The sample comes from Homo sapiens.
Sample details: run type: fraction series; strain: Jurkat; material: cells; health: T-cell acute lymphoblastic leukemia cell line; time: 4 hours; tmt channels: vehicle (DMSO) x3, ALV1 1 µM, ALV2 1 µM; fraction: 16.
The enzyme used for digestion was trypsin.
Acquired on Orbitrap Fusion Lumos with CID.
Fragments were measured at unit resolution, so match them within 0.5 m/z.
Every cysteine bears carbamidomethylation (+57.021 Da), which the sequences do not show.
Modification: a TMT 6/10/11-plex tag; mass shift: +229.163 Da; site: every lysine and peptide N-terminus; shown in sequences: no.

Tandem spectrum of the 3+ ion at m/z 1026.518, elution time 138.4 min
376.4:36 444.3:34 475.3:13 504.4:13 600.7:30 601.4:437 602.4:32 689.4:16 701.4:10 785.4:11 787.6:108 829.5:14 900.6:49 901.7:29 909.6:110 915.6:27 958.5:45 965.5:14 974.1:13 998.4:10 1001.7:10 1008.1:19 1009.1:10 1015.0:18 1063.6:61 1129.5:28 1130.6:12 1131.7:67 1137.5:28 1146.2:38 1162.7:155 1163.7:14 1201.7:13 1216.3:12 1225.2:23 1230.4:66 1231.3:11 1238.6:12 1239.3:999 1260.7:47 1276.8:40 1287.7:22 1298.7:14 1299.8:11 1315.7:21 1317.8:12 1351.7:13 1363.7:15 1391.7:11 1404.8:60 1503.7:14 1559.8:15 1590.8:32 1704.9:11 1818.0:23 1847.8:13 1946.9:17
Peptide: TLPCQAYVNQGENLETDQWPQK
Conf.: almost certain, 99%
Measured neutral mass: 3076.532 Da
Order not fixed by the main ion series: T1-L2, P3-Q5, G11-E12, T16-D17
Fragment ions: y1 +K (376.4) | y3 +PQ (601.4) | y4 +W (787.6) | y5 +Q (915.6) | y7 +TD (1131.7) | y8 +E (1260.7) | y14^2 (958.5) | b2 +TL (444.3) | b5 +PCQ (829.5) | b6 +A (900.6) | b7 +Y (1063.6) | b8 +V (1162.7) | b9 +N (1276.8) | b10 +Q (1404.8) | b12 +GE (1590.8) | b13 +N (1704.9) | b14 +L (1818.0) | b14^2 (909.6) | b18^2 (1146.2) | b19^2 +W (1239.3) | b20^2 +P (1287.7) | b19-H2O^2 (1230.4) | y3 13C (602.4) | b8 13C (1163.7)